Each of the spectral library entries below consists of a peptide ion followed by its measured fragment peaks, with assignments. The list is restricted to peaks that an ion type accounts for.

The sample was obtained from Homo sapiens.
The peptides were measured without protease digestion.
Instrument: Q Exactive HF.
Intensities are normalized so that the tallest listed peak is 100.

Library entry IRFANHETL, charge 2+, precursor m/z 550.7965
84.045 (43) [imm E-H2O] 86.097 (84) [imm L/I] 102.056 (76) [imm E]
110.072 (74) [imm H] 120.081 (9) [imm F] 132.102 (30) [y1]
215.140 (10) [y2-H2O] 233.150 (27) [y2] 253.166 (11) [b2-NH3]
602.342 (94) [b5] 711.404 (59) [a6] 722.373 (13) [b6-NH3]
739.400 (100) [b6] 868.441 (60) [b7]
Reliability: firm

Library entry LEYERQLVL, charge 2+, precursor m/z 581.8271
84.045 (5) [imm E-H2O] 86.097 (100) [imm L/I] 101.072 (3) [imm Q]
102.056 (6) [imm E] 132.103 (21) [y1] 136.076 (15) [imm Y]
215.140 (43) [a2] 231.171 (11) [y2] 243.135 (32) [b2]
577.275 (8) [int YERQ] 628.418 (5) [y5] 691.349 (6) [b5]
757.461 (8) [y6] 791.405 (11) [a6] 819.403 (39) [b6]
904.492 (27) [a7] 920.520 (65) [y7] 932.485 (51) [b7]
1031.553 (17) [b8] 1049.570 (6) [y8]
Reliability: firm

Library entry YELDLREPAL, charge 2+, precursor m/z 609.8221
86.097 (24) [imm L/I] 102.056 (5) [imm E] 132.102 (9) [y1]
136.076 (100) [imm Y] 169.098 (6) [int PA] 203.140 (3) [y2]
265.119 (84) [a2] 293.114 (57) [b2] 300.193 (6) [y3]
399.236 (2) [int LRE] 521.223 (3) [b4] 567.325 (4) [y5-H2O]
585.336 (14) [y5] 698.421 (74) [y6] 790.409 (5) [b6]
795.436 (10) [y7-H2O] 813.449 (46) [y7] 891.457 (6) [a7]
919.452 (12) [b7] 926.533 (96) [y8] 1037.564 (3) [y9-H2O]
1055.572 (16) [y9] 1059.543 (3) [a9] 1087.537 (8) [b9]
Reliability: firm

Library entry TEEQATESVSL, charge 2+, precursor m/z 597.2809
84.045 (8) [imm E-H2O] 86.097 (43) [imm L/I] 102.056 (6) [imm E]
132.102 (49) [y1] 187.108 (6) [int SV] 201.124 (11) [y2-H2O]
203.103 (14) [a2] 213.087 (6) [b2-H2O] 219.134 (100) [y2]
231.098 (23) [b2] 360.140 (8) [b3] 488.199 (8) [b4]
541.225 (7) [b5-H2O] 559.235 (11) [b5] 642.269 (7) [b6-H2O]
771.318 (7) [b7-H2O] 858.349 (12) [b8-H2O]
Reliability: firm